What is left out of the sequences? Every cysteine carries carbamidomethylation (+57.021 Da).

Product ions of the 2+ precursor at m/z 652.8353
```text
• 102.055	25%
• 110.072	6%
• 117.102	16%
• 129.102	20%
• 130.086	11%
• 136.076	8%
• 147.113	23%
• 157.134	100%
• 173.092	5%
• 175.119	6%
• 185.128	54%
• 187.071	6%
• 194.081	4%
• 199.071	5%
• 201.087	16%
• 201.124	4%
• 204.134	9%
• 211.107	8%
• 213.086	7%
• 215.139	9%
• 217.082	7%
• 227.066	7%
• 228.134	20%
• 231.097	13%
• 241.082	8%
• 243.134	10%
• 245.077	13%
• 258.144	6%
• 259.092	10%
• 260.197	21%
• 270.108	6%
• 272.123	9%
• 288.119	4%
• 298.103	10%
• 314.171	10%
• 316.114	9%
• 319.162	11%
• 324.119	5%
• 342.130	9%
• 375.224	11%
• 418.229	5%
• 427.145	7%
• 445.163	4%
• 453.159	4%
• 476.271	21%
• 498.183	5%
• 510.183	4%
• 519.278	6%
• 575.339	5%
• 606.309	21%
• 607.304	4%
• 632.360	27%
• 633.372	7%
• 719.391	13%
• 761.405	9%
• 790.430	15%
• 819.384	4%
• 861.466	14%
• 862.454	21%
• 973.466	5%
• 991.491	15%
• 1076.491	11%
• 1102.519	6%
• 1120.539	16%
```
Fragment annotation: 147.113 [y1 +K], 260.197 [y2 +L], 375.224 [y3 +D], 476.271 [y4 +T], 575.339 [y5 +V], 632.360 [y6 +G], 761.405 [y7 +E], 862.454 [y8 +T], 991.491 [y9 +E], 1120.539 [y10 +E], 185.128 [b2 +AL], 314.171 [b3 +E], 129.102 [y1-H2O], 130.086 [y1-NH3], 1102.519 [y10-H2O], 157.134 [a2], 187.071 [internal EG], 199.071 [internal TD-H2O], 201.124 [internal VT], 213.086 [internal ET-H2O], 215.139 [internal LE-CO], 217.082 [internal TD], 231.097 [internal ET], 241.082 [internal EE-H2O], 243.134 [internal LE], 258.144 [internal GVT], 259.092 [internal EE], 270.108 [internal TEG-H2O], 288.119 [internal TEG], 102.055 [immonium E]
Peptide: ALEETEGVTDLK (99%)
Modified residues: none; Formula: C55H93N13O23; Monoisotopic mass: 1303.6507 Da; Mass error: +4.1 ppm; Share of listed intensity explained: 62%; Residues the ladder does not order: A1-L2
Likely co-fragmented peptide: EDAEAAISTVDGK [z=2] - 204.134 [y2], 245.077 [b2], 316.114 [b3], 319.162 [y3], 418.229 [y4], 519.278 [y5], 606.309 [y6], 719.391 [y7], 790.430 [y8], 861.466 [y9]

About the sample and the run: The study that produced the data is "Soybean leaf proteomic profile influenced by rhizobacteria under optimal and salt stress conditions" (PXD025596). Source organism: Glycine max. Experimental condition: material: leaf; setting: growth chamber, vermiculite; time: 28 days after planting. Proteins were digested with trypsin. The data come from Q Exactive HF.